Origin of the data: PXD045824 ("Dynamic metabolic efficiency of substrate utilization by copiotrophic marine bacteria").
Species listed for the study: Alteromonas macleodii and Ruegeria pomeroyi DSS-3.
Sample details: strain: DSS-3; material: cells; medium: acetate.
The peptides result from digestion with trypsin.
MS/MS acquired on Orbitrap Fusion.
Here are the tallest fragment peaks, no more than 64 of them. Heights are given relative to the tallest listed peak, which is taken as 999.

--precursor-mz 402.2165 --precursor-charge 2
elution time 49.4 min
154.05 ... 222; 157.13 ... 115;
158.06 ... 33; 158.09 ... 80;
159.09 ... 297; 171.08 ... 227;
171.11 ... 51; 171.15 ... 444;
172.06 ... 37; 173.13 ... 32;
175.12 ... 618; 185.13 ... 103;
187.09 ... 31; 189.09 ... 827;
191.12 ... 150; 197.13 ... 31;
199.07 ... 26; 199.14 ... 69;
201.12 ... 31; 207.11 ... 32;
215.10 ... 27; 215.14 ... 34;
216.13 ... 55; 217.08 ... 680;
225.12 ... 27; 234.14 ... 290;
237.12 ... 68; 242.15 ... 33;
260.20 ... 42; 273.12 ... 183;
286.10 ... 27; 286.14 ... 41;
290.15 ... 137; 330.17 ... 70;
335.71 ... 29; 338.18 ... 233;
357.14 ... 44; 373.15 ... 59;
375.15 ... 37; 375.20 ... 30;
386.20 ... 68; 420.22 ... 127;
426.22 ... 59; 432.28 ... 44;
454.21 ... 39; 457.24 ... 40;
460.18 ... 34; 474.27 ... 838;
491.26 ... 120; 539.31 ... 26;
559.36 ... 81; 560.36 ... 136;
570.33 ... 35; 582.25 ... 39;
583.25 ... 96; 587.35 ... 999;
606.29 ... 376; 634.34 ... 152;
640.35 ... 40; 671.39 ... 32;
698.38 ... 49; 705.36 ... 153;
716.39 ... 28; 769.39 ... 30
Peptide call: SELAIDR
Match probability: 75%
Also possible: SELALDR (20%)
I/L variants: identical fragment masses.
Precursor neutral mass: 802.418 Da
Annotation (top candidate): 175.12 [y1]; 290.15 [y2]; 474.27 [y4]; 587.35 [y5]; 716.39 [y6]; 217.08 [b2]; 330.17 [b3]; 158.09 [y1-NH3]; 273.12 [y2-NH3]; 386.20 [y3-NH3]; 457.24 [y4-NH3]; 570.33 [y5-NH3]; 698.38 [y6-H2O]; 199.07 [b2-H2O]; 189.09 [a2]; 157.13 [internal LA-CO]; 185.13 [internal LA]
Probably co-isolated: VVDAWSK [z=2] - 199.14 [b2]; 234.14 [y2]; 420.22 [y3]; 491.26 [y4]; 606.29 [y5]; 705.36 [y6]